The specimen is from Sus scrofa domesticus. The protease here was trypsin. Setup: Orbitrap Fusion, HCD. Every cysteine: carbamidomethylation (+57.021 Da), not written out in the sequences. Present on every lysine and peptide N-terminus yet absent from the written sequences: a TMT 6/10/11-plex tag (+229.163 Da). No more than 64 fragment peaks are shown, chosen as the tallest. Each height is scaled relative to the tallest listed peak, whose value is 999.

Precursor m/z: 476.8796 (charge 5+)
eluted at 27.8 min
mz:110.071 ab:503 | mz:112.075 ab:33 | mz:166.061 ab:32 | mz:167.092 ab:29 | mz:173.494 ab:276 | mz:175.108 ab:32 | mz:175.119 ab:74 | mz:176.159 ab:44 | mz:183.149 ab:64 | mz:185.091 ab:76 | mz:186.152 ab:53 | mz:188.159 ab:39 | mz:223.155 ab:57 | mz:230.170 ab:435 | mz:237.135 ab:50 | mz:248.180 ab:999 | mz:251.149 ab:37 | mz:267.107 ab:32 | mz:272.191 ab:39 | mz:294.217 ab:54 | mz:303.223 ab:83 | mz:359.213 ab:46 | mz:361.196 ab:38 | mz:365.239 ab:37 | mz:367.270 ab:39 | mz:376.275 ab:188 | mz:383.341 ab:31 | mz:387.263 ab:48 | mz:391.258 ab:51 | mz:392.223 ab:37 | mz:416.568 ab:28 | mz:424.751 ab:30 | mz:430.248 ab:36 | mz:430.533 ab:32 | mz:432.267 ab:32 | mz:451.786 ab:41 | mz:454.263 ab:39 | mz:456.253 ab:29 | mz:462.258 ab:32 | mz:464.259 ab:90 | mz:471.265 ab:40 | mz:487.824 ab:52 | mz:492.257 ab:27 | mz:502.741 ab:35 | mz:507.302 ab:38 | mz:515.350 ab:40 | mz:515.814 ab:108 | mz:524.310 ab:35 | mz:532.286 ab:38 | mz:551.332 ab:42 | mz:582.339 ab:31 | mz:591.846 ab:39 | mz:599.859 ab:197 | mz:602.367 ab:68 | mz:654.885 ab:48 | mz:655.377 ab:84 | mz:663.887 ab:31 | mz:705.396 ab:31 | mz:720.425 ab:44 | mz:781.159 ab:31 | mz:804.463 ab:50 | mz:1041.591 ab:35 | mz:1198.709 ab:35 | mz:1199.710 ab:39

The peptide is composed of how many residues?
It has 17 residues.

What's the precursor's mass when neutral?
The value is 2379.362 Da, the product of (m/z − 1.00728) and 5.

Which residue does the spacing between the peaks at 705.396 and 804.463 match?
The match is valine (V): gap 99.067, residue mass 99.068.

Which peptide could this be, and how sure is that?
TTTTAVHIQPAQEQIRK [very high]

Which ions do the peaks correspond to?
110.071 is imm H; 230.170 is tag ion; 599.859 is y8(2+); 376.275 is y1; 515.814 is y6(2+); 655.377 is y9-NH3(2+); 303.223 is a1; 804.463 is b6; 654.885 is y9-H2O(2+); 387.263 is y4(2+); 720.425 is y10(2+); 551.332 is y7(2+); 451.786 is y5(2+); 471.265 is b7(2+); 515.350 is y2-NH3; 1199.710 is y8 iso1; 507.302 is y6-NH3(2+); 1198.709 is y8; 462.258 is b7-H2O(2+); 432.267 is b2; 663.887 is y9(2+); 705.396 is b5